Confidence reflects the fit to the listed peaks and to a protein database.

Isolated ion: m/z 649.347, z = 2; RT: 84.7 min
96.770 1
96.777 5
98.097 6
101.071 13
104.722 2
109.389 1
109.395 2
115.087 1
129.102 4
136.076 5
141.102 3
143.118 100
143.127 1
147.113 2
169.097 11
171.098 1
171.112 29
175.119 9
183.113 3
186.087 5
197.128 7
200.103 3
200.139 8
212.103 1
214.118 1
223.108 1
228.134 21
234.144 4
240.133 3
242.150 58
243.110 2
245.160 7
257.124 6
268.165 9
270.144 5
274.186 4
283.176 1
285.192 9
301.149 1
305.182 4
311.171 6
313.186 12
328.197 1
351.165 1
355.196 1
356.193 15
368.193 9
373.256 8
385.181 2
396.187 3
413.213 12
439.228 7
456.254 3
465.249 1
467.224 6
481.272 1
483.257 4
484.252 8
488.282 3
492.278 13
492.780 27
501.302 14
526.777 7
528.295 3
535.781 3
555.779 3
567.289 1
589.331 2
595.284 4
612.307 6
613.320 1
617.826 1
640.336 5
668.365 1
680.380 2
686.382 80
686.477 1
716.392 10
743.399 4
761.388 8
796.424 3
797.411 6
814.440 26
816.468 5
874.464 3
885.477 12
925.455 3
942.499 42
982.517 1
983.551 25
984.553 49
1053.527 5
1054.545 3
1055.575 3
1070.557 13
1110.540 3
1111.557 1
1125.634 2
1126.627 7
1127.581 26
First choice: (+57.02)-LGQGAQPTDVVR (favoured)
Labelled peaks: 143.118 a1, 686.382 y6, 942.499 y9, 171.112 b1, 1127.581 y11, 814.440 y7, 228.134 b2, 356.193 b3, 1070.557 y10, 101.071 immonium Q, 413.213 b4, 885.477 y8, 175.119 y1, 373.256 y3, 484.252 b5, 200.139 a2, 526.777 y10-H2O^2, 797.411 y7-NH3, 612.307 b6, 257.124 QGA internal, 467.224 b5-NH3, 186.087 GQ internal, 1053.527 y10-NH3, 640.336 prec-H2O^2, 274.186 y2, 595.284 b6-NH3, 456.254 a5, 535.781 y10^2, 396.187 b4-NH3, 488.282 y4, 555.779 y11-NH3^2, 796.424 y7-H2O, 200.103 AQ internal, 589.331 y5, 385.181 QGAQ internal, 243.110 GQG internal, 668.365 y6-H2O, 328.197 a3

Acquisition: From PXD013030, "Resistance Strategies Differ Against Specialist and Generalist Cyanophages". Cleaved with trypsin. Instrument used: Q Exactive. Fragmentation used: HCD.